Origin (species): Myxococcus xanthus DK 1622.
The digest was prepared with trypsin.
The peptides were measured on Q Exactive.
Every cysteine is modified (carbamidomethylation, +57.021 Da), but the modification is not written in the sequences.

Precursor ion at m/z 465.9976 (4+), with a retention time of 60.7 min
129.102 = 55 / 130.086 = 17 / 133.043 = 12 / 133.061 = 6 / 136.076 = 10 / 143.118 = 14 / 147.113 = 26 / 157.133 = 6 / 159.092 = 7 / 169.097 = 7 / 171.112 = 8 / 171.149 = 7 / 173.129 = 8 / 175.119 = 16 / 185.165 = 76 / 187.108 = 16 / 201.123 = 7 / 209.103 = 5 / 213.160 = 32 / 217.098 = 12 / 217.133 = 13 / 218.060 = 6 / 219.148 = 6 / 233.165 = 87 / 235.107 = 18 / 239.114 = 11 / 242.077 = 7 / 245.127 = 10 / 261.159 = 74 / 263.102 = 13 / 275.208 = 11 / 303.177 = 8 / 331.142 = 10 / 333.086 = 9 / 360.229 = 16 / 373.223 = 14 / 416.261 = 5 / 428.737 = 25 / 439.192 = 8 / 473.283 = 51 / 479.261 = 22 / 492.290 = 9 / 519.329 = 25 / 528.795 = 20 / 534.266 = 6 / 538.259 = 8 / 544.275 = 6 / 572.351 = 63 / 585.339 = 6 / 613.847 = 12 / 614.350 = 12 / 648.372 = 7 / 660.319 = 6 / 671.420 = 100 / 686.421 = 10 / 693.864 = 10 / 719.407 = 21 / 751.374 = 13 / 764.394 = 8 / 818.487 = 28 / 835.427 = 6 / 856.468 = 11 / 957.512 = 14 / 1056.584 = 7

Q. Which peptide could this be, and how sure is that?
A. VLFDCGLVTHAEPFKK
Confidence: 0.99

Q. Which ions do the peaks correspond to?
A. y1-H2O (129.102), y1-NH3 (130.086), Imm-C(cam) (133.043), y1 (147.113), a2 (185.165), b2 (213.160), y2 (275.208), int. CGL (331.142), int. DCG (333.086), b3 (360.229), int. PFK (373.223), y7++ (428.737), int. THAE (439.192), y8++ (479.261), y4 (519.329), y9++ (528.795), y10++ (585.339), y11++ (613.847), y11++ M+1 (614.350), y5 (648.372), y12++ (693.864), y6 (719.407), y13++ (751.374), y7 (856.468), y8 (957.512), y9 (1056.584)
Further peaks fit a co-eluting peptide: IFVVGLGAR [z=2] - y1 (175.119), b2 (261.159), y3 (303.177), y4 (416.261), y5 (473.283), y6 (572.351), y7 (671.420), b7 (686.421), y8 (818.487)